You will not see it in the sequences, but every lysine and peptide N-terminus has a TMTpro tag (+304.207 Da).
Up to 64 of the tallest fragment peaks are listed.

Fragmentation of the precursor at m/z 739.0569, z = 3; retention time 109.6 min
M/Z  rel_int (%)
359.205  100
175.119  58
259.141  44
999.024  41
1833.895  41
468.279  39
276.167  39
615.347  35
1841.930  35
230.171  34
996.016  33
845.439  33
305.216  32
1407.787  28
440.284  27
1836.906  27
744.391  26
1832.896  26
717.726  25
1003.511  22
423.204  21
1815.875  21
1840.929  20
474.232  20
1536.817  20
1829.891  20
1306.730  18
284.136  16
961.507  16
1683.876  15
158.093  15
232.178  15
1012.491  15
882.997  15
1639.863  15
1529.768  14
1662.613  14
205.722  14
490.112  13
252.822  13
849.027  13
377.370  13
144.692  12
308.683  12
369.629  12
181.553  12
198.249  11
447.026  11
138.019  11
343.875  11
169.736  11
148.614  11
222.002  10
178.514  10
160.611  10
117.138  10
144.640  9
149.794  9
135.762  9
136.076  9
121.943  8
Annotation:
| m/z | ion |
|---|---|
| 359.205 | y3-64 |
| 175.119 | y1 |
| 259.141 | y2-17 |
| 468.279 | b1 |
| 276.167 | y2 |
| 615.347 | b2 |
| 845.439 | b4 |
| 305.216 | cleaved tag |
| 1407.787 | y10-64 |
| 440.284 | a1 |
| 744.391 | b3 |
| 717.726 | precursor-64^3 |
| 1003.511 | b6 |
| 423.204 | y3 |
| 474.232 | y4-64 |
| 1536.817 | y11-64 |
| 1306.730 | y9-64 |
| 961.507 | b11-18^2 |
| 158.093 | y1-17 |
| 136.076 | immonium Y |
First choice: YFETSALKEDM(ox)TR, very strong
Share of listed intensity explained: 48%
Bond coverage: 8 of 12
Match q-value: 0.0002
Organism: Mus musculus
Neutral mass: 2214.149 Da
Order not fixed by the main ion series: S5-A6, L7-D10

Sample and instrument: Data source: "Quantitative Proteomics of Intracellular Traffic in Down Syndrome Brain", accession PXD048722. Derived from Mus musculus. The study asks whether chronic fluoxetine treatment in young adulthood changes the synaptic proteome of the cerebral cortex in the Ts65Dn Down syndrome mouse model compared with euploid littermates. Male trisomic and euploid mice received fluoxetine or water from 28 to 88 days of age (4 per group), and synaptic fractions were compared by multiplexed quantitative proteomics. Recorded for this sample: strain: Ts65Dn x B6C3F1 offspring; material: cerebral cortex synaptic fraction; extract: Triton-insoluble synaptic fraction. The sample was digested using trypsin. The experiment used Orbitrap Fusion as its mass spectrometer.